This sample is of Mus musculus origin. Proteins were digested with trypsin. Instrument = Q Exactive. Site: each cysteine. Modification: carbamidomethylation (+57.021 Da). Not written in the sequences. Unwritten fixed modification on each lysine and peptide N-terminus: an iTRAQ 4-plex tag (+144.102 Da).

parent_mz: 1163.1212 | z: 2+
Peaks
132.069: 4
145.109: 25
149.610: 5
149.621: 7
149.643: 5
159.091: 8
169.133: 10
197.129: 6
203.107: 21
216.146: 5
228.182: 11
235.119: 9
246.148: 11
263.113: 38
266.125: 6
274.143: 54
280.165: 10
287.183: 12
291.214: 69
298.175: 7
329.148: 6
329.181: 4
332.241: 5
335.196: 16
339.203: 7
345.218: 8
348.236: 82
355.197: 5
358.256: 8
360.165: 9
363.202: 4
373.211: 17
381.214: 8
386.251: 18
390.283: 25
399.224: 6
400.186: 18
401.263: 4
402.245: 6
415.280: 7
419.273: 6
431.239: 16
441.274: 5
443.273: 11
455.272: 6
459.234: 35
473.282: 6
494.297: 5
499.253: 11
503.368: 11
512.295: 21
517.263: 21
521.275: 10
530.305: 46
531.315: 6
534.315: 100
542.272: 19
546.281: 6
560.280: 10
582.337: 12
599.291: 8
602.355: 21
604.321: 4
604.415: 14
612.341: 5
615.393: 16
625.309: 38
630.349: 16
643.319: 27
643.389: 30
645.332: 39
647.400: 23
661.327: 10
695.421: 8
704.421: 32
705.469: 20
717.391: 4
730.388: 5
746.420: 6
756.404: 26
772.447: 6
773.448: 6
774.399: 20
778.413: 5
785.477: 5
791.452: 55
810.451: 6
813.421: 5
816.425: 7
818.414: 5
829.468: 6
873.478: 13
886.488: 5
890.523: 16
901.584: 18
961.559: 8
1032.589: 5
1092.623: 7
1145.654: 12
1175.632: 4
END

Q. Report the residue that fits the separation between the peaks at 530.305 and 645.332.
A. The gap is 115.027, which matches aspartate (D), residue mass 115.027.

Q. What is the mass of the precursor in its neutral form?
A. Neutral mass: 2324.228 Da; formula: (m/z − 1.00728) × 2.

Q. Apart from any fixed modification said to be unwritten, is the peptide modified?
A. No, nothing to report.

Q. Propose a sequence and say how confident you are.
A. LGQSDPAPLQHQVDIYQK (prob. 0.99)

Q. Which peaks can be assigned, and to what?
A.
- cleaved tag, 145.109
- y(1), 291.214
- y(2)-H2O, 401.263
- y(2)-NH3, 402.245
- a(3), 415.280
- y(2), 419.273
- b(3), 443.273
- b(4)-H2O, 512.295
- b(4), 530.305
- y(3), 582.337
- b(5), 645.332
- y(4), 695.421
- y(5), 810.451
- b(7), 813.421